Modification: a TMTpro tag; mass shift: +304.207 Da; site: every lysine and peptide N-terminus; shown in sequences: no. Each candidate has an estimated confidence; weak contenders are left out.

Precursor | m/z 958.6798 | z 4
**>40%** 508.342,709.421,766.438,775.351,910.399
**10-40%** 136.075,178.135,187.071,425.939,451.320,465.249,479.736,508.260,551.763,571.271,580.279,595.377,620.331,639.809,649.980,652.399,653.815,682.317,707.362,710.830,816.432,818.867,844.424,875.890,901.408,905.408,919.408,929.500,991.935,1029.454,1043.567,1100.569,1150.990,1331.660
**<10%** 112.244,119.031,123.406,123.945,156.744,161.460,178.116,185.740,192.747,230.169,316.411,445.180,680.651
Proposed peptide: GGSGGSHGGGSGFGGESGGSYGGGEEASGSGGGYGGGSGK, probability 99%
Calculated monoisotopic mass: 3830.6886 Da
Mass error: +0.4 ppm
Matched intensity: 79%
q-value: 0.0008
Organism: Homo sapiens
Observed mass: 3830.690 Da
Order not fixed by the main ion series: G1-G5, G10-S11, Y21-G22, G23-E25, E26-A27, S28-S30
Labelled peaks: 136.075 Y immonium; 187.071 internal-GE; 451.320 y1; 465.249 y7²⁺; 479.736 b9²⁺; 508.342 y2; 551.763 b11²⁺; 571.271 b12-H2O²⁺; 580.279 b12²⁺; 595.377 y3; 620.331 b5; 652.399 y4; 653.815 b13²⁺; 682.317 b14²⁺; 707.362 b6; 709.421 y5; 710.830 b15²⁺; 766.438 y6; 775.351 b16²⁺; 816.432 a7; 818.867 b17²⁺; 844.424 b7; 875.890 b19²⁺; 910.399 b20-H2O²⁺; 919.408 b20²⁺; 929.500 y7; 991.935 b21-H2O²⁺; 1029.454 b22²⁺; 1100.569 y10; 1150.990 b25²⁺; 1331.660 y13

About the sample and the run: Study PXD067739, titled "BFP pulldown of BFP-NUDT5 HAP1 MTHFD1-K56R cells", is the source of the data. The sample was prepared from Homo sapiens. The study looks for proteins that interact with NUDT5 by pulling down BFP-tagged NUDT5 from HAP1 cells carrying the MTHFD1 K56R mutation. Cells were grown in full IMDM, IMDM with dialysed FBS, or dialysed medium with adenosine; a catalytically inactive NUDT5 E112Q variant was also tested, and NUDT5 knockout cells served as control. Samples were in duplicate and multiplexed with TMT. The peptides result from digestion with trypsin. Data were collected with HCD fragmentation on Orbitrap Fusion Lumos.